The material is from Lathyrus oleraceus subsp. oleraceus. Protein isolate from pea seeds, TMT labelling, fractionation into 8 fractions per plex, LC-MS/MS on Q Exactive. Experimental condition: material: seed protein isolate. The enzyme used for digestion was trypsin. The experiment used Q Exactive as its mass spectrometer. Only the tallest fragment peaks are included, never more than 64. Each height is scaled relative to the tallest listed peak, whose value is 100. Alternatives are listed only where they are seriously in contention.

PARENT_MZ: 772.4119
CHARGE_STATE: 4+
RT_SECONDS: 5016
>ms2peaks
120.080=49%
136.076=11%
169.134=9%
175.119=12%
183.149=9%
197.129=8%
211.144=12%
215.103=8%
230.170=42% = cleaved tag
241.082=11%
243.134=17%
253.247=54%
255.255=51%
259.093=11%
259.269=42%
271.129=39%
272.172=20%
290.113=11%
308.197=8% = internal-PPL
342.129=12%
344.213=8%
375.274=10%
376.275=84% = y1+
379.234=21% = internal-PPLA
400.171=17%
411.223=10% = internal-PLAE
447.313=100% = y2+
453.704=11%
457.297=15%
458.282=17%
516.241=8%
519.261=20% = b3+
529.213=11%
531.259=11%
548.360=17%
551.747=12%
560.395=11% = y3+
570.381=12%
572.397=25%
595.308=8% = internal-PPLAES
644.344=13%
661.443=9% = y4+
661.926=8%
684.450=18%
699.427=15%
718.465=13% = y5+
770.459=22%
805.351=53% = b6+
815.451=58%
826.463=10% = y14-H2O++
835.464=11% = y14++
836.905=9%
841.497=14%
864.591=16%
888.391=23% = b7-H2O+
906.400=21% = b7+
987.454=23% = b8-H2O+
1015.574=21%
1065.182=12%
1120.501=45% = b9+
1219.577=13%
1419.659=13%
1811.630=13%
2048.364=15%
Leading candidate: [TMT6plex]-SSDNGDTVDVVVPPLAESIEDGTLAK[TMT6plex]
ID confidence: 0.90
Molecular formula: C127[13C]8H222N30[15N]2O49
Calculated monoisotopic mass: 3085.6072 Da
Matched intensity: 39%
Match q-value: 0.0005
Protein match: dihydrolipoyllysine-residue succinyltransferase (KIW84_020321, A0A9D4Y522)
Taxon: Pisum sativum
Precursor neutral mass: 3085.618 Da
Specificity: one end was not made by the enzyme